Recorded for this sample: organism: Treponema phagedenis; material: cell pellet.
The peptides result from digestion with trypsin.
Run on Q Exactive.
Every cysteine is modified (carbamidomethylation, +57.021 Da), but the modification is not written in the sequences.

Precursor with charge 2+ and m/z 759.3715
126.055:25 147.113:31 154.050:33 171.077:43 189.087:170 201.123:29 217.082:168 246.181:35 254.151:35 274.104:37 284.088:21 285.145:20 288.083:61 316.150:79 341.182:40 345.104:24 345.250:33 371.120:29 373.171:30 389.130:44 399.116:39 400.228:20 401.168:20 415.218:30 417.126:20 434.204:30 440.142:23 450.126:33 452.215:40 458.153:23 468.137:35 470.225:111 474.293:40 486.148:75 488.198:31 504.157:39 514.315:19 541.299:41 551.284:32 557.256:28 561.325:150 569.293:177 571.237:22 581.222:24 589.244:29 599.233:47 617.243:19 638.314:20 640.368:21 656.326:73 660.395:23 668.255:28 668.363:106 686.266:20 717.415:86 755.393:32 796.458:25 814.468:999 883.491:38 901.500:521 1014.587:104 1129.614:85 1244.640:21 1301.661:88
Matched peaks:
147.113,y1
189.087,a2
201.123,internal LS
217.082,b2
246.181,y2
254.151,internal PGV
274.104,b3
288.083,internal GDD
316.150,internal DLS
341.182,internal SPGV
345.250,y3
371.120,b4-H2O
373.171,internal GVSE
389.130,b4
401.168,internal GDDL
415.218,internal VSEV
417.126,internal EGDD
470.225,internal PGVSE
474.293,y4
486.148,b5-H2O
504.157,b5
561.325,y5
569.293,internal PGVSEV
589.244,a6
599.233,b6-H2O
617.243,b6
660.395,y6
686.266,b7-H2O
717.415,y7
796.458,y8-H2O
814.468,y8
883.491,y9-H2O
901.500,y9
1014.587,y10
1129.614,y11
1244.640,y12
1301.661,y13
Likeliest peptide: SEGDDLSPGVSEVVK
ID confidence: very high
PTMs: none
Chemical formula: C63H104N16O27
Calculated mass: 1516.7257 Da
Precursor mass error: +1.8 ppm
Bonds covered: 13 of 14
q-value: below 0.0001
Observed mass: 1516.728 Da
Residues whose order the peaks leave open: S1-E2